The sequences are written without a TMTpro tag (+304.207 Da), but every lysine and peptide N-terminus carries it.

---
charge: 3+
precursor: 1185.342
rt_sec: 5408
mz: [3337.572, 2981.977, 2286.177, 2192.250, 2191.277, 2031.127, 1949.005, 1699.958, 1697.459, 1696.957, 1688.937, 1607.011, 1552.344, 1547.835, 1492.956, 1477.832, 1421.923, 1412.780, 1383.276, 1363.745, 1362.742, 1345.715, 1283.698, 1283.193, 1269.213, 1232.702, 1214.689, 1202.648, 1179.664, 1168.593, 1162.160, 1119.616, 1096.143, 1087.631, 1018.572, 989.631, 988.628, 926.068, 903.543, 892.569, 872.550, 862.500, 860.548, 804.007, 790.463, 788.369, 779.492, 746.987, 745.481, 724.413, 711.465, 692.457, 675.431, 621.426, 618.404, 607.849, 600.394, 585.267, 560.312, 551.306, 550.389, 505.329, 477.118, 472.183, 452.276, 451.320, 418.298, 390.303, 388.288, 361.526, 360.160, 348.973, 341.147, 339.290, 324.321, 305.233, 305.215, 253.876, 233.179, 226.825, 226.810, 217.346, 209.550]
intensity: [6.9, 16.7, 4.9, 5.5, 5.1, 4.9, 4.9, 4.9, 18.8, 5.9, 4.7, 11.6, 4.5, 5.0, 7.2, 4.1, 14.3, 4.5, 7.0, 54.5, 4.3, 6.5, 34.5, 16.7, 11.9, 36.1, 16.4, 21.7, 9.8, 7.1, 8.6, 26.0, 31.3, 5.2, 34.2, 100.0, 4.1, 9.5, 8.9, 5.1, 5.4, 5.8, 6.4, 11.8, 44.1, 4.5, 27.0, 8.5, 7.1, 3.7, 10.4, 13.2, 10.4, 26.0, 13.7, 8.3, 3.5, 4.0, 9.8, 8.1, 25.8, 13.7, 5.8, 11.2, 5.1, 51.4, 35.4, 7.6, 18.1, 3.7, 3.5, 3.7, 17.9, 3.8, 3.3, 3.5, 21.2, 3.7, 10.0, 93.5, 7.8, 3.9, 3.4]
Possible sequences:
- LSLGDLDTLMPQDMINAKPISAAVK - confident, 99%
Mods: only the fixed ones
Formula: C139[13C]21H272N32[15N]6O46S2
Monoisotopic mass: 3553.0081 Da
Matched intensity: 68%
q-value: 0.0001
Measured neutral mass: 3553.004 Da
Fragment ions: 305.215 -> intact tag, 341.147 -> int(PQD), 360.160 -> int(DMI), 390.303 -> a1, 418.298 -> b1, 451.320 -> y1, 472.183 -> int(MPQD), 505.329 -> b2, 550.389 -> y2, 585.267 -> int(PQDMI), 600.394 -> b3-H2O, 618.404 -> b3, 621.426 -> y3, 675.431 -> b4, 692.457 -> y4, 711.465 -> y8++, 746.987 -> y9++, 779.492 -> y5, 790.463 -> b5, 804.007 -> y10++, 860.548 -> y11++, 892.569 -> y6, 903.543 -> b6, 926.068 -> y12++, 989.631 -> y7, 1018.572 -> b7, 1087.631 -> y15-NH3++, 1096.143 -> y15++, 1119.616 -> b8, 1179.664 -> prec-NH3+++, 1214.689 -> b9-H2O, 1232.702 -> b9, 1283.193 -> b18++, 1283.698 -> b18++ isotope, 1345.715 -> b10-H2O, 1363.745 -> b10, 1421.923 -> y8, 1492.956 -> y9, 1552.344 -> b24++, 1607.011 -> y10, 2191.277 -> y15

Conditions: Protease for the digest: trypsin. The instrument used was Orbitrap Fusion Lumos.